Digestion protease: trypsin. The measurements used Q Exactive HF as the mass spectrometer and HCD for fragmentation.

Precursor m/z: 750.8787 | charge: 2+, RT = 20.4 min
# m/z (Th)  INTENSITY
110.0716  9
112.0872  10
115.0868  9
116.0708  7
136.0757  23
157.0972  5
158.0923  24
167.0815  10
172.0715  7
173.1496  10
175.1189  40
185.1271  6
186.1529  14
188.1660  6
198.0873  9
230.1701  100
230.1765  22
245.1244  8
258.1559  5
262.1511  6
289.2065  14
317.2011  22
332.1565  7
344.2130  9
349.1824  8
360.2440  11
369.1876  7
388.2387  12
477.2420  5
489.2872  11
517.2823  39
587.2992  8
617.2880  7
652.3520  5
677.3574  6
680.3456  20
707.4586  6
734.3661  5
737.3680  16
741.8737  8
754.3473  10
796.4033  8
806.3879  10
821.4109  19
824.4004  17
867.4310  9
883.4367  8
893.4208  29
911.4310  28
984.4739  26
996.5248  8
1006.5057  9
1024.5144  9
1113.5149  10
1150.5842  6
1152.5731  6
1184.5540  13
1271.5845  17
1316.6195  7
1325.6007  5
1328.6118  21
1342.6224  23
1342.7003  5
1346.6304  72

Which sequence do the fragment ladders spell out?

The precursor at m/z 750.8787, charge 2+, has a neutral mass of 1499.743 Da.

y series read C-terminus first; origin at water plus a proton (19.018):
y1 175.1189: +156.1011 = R
y2 262.1511: +87.0322 = S
y3 349.1824: +87.0313 = S
y4 477.2420: +128.0596 = Q
y6 677.3574: +200.1154 = tentatively L/I + S, or T + V, order unknown
y8 821.4109: +144.0535 = tentatively G + S, order unknown
y9 984.4739: +163.0630 = Y
y10 1113.5149: +129.0410 = E
y11 1184.5540: +71.0391 = A
Difference between MH+ and the last y ion: 316.20 = S with the terminal +229.16

In the b series, reading runs from the N-terminus and begins at a proton (1.007):
b1 317.2011: +316.1938 = S with the terminal +229.16
b2 388.2387: +71.0376 = A
b3 517.2823: +129.0436 = E
b4 680.3456: +163.0633 = Y
b5 737.3680: +57.0224 = G
b6 824.4004: +87.0324 = S
b7 911.4310: +87.0306 = S
b8 1024.5144: +113.0834 = L/I
b9 1152.5731: +128.0587 = Q
Remaining mass between the last b ion and MH+ - H2O: 330.17 = a gap, left open

Match: [+229.1629]-SAEYGSSLQSSR, calculated mass 1499.742 Da. The masses do not tell L from I, so that choice is not read from the ladders.

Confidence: 0.99
Peak identities:
- 112.0872: imm R-NH3
- 136.0757: imm Y
- 158.0923: y1-NH3
- 175.1189: y1
- 230.1701: cleaved tag
- 245.1244: y2-NH3
- 262.1511: y2
- 289.2065: a1
- 317.2011: b1
- 332.1565: y3-NH3
- 349.1824: y3
- 360.2440: a2
- 388.2387: b2
- 477.2420: y4
- 489.2872: a3
- 517.2823: b3
- 652.3520: a4
- 677.3574: y6
- 680.3456: b4
- 737.3680: b5
- 741.8737: parent-H2O++
- 796.4033: a6
- 806.3879: b6-H2O
- 821.4109: y8
- 824.4004: b6
- 883.4367: a7
- 893.4208: b7-H2O
- 911.4310: b7
- 984.4739: y9
- 996.5248: a8
- 1006.5057: b8-H2O
- 1024.5144: b8
- 1113.5149: y10
- 1152.5731: b9
- 1184.5540: y11